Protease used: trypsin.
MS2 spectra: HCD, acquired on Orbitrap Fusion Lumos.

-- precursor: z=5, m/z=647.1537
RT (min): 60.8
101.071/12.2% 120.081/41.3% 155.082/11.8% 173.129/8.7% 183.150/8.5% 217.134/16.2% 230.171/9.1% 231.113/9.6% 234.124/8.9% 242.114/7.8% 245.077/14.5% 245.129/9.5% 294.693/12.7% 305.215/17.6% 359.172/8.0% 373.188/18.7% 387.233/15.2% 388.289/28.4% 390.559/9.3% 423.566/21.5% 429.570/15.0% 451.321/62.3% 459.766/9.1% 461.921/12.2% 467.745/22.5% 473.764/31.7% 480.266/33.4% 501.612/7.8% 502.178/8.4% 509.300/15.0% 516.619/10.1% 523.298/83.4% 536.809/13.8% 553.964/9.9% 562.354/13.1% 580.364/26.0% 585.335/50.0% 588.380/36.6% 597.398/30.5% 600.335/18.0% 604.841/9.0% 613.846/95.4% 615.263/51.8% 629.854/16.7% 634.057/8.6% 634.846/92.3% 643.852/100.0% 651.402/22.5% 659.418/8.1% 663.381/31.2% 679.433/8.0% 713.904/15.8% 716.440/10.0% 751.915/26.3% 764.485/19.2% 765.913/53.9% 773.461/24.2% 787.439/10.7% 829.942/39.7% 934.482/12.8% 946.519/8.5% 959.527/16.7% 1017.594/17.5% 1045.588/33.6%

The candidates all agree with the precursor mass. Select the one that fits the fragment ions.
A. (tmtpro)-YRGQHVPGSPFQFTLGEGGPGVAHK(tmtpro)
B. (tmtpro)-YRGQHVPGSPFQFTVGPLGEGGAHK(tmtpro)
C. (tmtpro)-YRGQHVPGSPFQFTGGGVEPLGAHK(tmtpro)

B. Matched b and y ion counts: 17 for A, 26 for B and 18 for C.

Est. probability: 0.99
Fragment annotation: 101.071 -> imm. Q; 120.081 -> imm. F; 155.082 -> int PG; 217.134 -> int PF-CO; 242.114 -> int PGS; 245.129 -> int PF; 294.693 -> y2 2+; 305.215 -> intact tag; 373.188 -> int PFQ; 387.233 -> y5 2+; 390.559 -> y9 3+; 429.570 -> b9 3+; 451.321 -> y1; 461.921 -> b10 3+; 473.764 -> b5 2+; 480.266 -> y7 2+; 523.298 -> b6 2+; 536.809 -> y8 2+; 585.335 -> y9 2+; 588.380 -> y2; 600.335 -> b8 2+; 604.841 -> y10-H2O 2+; 613.846 -> y10 2+; 634.846 -> b9-H2O 2+; 643.852 -> b9 2+; 659.418 -> y3; 663.381 -> y11 2+; 713.904 -> y12 2+; 716.440 -> y4; 765.913 -> b11 2+; 773.461 -> y5; 787.439 -> y13 2+; 829.942 -> b12 2+; 946.519 -> b5; 959.527 -> y7; 1017.594 -> a6; 1045.588 -> b6